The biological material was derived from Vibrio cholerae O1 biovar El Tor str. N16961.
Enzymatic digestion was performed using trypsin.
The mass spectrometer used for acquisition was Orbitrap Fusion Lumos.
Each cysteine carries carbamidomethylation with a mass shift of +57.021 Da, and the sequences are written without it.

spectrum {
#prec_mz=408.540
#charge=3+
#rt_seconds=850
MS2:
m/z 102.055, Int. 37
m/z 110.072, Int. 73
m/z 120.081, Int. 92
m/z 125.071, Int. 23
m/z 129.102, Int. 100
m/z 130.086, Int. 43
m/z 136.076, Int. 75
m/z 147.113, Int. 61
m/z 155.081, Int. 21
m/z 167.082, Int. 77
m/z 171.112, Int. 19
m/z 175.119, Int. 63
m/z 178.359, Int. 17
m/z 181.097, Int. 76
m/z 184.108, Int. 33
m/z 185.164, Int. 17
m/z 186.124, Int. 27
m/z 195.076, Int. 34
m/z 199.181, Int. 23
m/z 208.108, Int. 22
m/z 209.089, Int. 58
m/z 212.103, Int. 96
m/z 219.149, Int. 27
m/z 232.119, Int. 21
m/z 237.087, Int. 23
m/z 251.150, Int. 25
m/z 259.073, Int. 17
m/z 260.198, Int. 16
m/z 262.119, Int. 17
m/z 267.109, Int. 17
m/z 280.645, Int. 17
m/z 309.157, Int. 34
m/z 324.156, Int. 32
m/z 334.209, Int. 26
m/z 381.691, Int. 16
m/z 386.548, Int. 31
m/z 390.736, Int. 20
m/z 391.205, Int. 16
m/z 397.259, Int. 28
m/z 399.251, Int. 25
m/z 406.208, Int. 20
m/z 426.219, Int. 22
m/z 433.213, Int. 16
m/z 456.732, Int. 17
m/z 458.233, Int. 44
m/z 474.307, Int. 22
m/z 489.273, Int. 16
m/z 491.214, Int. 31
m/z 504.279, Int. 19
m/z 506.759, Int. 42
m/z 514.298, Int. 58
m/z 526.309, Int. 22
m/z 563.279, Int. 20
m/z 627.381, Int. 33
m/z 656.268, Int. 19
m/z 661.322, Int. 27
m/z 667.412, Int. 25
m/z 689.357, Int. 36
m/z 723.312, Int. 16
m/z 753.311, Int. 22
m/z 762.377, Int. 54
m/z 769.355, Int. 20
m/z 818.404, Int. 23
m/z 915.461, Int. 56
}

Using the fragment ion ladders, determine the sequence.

The neutral mass calculated from the precursor m/z 408.540 and charge 3+ is 1222.598 Da.

y series read C-terminus first; origin at water plus a proton (19.018):
y1 147.113: +128.095 = K
y2 260.198: +113.085 = L/I
y3 397.259: +137.061 = H
y5 689.357: +292.098 = a gap that may be E + Y (this step gives no order)
y6 818.404: +129.047 = E
y7 915.461: +97.057 = P
Last y ion to MH+: 308.14 = a gap, not read here

b ions: N-terminus first, starting mass one proton (1.007):
b2 212.103: +211.096 = a gap that may be N + P (this step gives no order)
b3 309.157: +97.054 = P
b4 406.208: +97.051 = P

So far the sequence reads <211.096>PPE<292.098>HLK, with masses in place of the unread parts. L stands for leucine or isoleucine, which have the same mass.

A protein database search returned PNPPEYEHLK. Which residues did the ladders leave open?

Gap 211.096 -> PN (211.096)
Gap 292.098 -> YE (292.106)
The whole peptide comes to 1222.598 Da, against 1222.598 measured.

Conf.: confident, 99%
Fragment annotation: 102.055 -> imm(E) | 110.072 -> imm(H) | 129.102 -> y1-H2O | 130.086 -> y1-NH3 | 136.076 -> imm(Y) | 147.113 -> y1 | 184.108 -> a2 | 195.076 -> b2-NH3 | 212.103 -> b2 | 260.198 -> y2 | 309.157 -> b3 | 324.156 -> int PPE | 397.259 -> y3 | 406.208 -> b4 | 458.233 -> y7^2 | 506.759 -> y8^2 | 656.268 -> int PEYEH | 689.357 -> y5 | 769.355 -> int PEYEHL | 818.404 -> y6 | 915.461 -> y7